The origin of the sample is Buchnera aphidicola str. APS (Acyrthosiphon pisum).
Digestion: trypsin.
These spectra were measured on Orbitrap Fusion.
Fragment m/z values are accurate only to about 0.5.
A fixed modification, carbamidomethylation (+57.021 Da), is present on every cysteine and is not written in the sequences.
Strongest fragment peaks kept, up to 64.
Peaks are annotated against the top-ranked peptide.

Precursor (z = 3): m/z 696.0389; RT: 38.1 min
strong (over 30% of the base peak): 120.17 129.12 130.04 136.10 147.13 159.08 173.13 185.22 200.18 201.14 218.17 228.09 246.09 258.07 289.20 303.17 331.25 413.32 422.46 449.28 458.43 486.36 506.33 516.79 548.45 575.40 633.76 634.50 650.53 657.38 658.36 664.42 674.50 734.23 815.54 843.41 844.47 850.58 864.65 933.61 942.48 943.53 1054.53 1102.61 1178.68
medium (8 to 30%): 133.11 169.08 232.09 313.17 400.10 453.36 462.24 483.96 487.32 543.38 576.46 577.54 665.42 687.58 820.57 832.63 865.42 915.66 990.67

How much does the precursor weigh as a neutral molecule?
2085.095 Da; that is (m/z − 1.00728) times 3.

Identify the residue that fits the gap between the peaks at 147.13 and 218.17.
A gap of 71.04 fits alanine (A), residue mass 71.04.

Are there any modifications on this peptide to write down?
Yes: oxidation on M12.

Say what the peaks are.
mz,ion
147.13,y1+ +K
218.17,y2+ +A
331.25,y3+ +L
664.42,y6+ +SFV
850.58,y8+ +GE
1054.53,y10+ +GM[Oxidation]
633.76,y12++ +IV
864.65,y16++
246.09,b3+ +SGT
933.61,b9+
516.79,b10++ +V
129.12,y1-H2O+
200.18,y2-H2O+
313.17,y3-H2O+
228.09,b3-H2O+
820.57,b8+ or b16-NH3++
120.17,F immonium

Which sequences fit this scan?
SGTLPVHQIVGM[Oxidation]GESFVLAK 0.99

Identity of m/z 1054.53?
m/z 1054.53, ion y10+, the last 10 residues (GMGESFVLAK), charge 1+.

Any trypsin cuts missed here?
None were missed.